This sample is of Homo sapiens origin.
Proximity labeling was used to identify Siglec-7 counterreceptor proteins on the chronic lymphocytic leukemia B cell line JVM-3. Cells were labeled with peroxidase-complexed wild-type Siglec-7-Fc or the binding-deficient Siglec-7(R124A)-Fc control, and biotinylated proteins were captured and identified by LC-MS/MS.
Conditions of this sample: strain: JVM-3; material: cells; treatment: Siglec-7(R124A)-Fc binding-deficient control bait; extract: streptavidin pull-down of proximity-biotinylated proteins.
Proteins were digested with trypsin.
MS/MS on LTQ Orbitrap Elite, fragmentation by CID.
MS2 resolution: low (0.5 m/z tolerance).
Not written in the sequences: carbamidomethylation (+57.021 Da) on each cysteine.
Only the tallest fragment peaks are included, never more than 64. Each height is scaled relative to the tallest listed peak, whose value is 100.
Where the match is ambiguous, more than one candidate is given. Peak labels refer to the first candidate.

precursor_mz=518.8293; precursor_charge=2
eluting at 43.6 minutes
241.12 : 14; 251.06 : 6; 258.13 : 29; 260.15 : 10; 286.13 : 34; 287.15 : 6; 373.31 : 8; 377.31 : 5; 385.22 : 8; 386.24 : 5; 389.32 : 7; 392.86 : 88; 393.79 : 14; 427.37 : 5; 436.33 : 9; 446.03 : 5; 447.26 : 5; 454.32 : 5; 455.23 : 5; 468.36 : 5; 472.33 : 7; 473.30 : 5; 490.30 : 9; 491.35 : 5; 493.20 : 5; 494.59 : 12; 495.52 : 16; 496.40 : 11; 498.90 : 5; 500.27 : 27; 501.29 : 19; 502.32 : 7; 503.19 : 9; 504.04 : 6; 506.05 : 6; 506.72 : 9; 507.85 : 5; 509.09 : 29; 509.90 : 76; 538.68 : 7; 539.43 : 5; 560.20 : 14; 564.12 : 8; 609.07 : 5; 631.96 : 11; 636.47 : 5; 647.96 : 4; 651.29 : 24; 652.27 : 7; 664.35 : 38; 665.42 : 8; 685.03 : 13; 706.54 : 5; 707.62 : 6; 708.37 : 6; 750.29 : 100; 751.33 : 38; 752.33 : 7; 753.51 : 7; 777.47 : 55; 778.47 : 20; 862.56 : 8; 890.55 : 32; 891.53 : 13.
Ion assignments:
260.15,y2
373.31,y3
468.36,b4
472.33,y4
509.90,precursor-H2O^2
664.35,b6
665.42,b6 13C
753.51,y7
777.47,b7
778.47,b7 13C
862.56,a8
890.55,b8
891.53,b8 13C
Likeliest peptide: [Formyl]-RVPSPVLIK - toss-up, 60% / another sequence or form - toss-up, 40%